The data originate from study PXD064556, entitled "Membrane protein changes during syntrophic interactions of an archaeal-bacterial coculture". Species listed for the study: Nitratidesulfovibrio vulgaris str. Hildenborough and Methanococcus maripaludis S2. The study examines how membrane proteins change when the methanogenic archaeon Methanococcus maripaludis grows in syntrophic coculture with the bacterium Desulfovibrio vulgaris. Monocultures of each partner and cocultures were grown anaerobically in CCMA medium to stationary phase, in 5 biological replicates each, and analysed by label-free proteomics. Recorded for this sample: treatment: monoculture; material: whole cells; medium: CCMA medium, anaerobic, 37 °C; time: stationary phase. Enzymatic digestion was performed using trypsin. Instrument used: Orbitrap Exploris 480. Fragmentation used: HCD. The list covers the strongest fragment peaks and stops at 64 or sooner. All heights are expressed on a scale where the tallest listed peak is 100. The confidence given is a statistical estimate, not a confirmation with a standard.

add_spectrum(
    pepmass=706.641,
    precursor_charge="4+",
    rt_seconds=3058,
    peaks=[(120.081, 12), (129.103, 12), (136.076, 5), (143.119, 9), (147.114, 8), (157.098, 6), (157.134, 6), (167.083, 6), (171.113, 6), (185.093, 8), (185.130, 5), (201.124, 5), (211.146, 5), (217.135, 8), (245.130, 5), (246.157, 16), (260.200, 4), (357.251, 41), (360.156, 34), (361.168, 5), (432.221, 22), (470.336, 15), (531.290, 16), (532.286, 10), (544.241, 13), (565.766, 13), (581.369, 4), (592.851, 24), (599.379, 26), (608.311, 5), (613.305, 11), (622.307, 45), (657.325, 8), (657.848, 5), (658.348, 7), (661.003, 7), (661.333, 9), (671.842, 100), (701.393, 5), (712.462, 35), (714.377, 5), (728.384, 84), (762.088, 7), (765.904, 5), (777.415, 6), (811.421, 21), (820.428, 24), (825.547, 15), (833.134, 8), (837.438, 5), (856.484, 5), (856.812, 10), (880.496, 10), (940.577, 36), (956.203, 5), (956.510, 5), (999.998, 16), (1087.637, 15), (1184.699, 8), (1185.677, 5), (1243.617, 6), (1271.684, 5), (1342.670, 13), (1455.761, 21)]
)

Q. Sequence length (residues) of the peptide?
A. Its length is 25 residues.

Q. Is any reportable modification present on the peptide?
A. Negative.

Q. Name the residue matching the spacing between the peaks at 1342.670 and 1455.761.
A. The two peaks differ by 113.091; this matches leucine or isoleucine (L/I), residue mass 113.084.

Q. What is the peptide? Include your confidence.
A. ALTSHDDRFSLVLPSPFDLIELPLK, probability 0.99

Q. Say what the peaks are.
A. 120.081 Imm-F, 129.103 y1-H2O, 147.114 y1, 157.098 internal PS-CO, 157.134 a2, 167.083 internal PS-H2O, 185.093 internal PS, 185.130 b2, 201.124 internal SL, 211.146 internal LP, 217.135 internal PF-CO, 245.130 internal PF, 260.200 y2, 357.251 y3, 360.156 internal PFD, 470.336 y4, 544.241 internal PSPFD, 565.766 b10(2+), 581.369 y5-H2O, 592.851 y10(2+), 599.379 y5, 613.305 b11-H2O(2+), 622.307 b11(2+), 657.325 internal PSPFDL, 671.842 b12(2+), 712.462 y6, 728.384 b13(2+), 811.421 b15-H2O(2+), 820.428 b15(2+), 825.547 y7, 940.577 y8, 999.998 b18(2+), 1087.637 y9, 1184.699 y10, 1243.617 b11, 1342.670 b12, 1455.761 b13

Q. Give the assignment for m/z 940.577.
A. For m/z 940.577, the assignment is y8: the last 8 residues (DLIELPLK), charge 1+.

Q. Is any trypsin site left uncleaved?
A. Total missed: 1 (after R8).